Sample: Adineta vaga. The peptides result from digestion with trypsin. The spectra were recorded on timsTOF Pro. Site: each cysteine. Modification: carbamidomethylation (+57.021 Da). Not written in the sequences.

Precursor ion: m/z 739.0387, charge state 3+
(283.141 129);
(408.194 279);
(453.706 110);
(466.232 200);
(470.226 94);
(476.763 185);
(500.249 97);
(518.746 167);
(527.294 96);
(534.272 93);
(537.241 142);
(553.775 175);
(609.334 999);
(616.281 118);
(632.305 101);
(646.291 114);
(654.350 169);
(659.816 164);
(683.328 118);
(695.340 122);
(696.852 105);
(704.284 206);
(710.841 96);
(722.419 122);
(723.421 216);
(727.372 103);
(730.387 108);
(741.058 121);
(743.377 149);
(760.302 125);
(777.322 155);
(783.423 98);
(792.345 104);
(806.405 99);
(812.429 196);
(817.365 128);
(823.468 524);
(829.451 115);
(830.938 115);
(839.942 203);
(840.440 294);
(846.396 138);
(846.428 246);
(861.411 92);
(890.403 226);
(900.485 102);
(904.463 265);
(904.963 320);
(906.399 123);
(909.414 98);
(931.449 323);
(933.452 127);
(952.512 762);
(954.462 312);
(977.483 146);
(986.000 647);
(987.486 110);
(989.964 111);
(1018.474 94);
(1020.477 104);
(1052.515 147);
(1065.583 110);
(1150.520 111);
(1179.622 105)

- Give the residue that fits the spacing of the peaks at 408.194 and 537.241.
  The residue matching the gap of 129.047 is glutamate (E), residue mass 129.043.

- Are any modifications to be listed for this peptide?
  No.

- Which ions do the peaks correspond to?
  m/z 408.194: b3
m/z 476.763: y8^2
m/z 537.241: b4
m/z 609.334: y5
m/z 654.350: y11^2
m/z 722.419: y6
m/z 777.322: b7-18
m/z 823.468: y7
m/z 830.938: y15-18^2
m/z 839.942: y15^2
m/z 840.440: y15^2 13C
m/z 890.403: b8-18
m/z 904.463: y16^2
m/z 904.963: y16^2 13C
m/z 952.512: y8
m/z 977.483: y17-17^2
m/z 986.000: y17^2
m/z 1018.474: b9-18
m/z 1065.583: y9
m/z 1150.520: b10
m/z 1179.622: y10

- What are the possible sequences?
  LMYENGSIQNIETIPDHIK (very strong, 99%)

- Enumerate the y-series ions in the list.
  y5, y6, y7, y8, y9, y10, y11, y15, y16 and y17.

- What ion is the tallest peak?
  For m/z 609.334, the assignment is y5: the last 5 residues (PDHIK), charge 1+.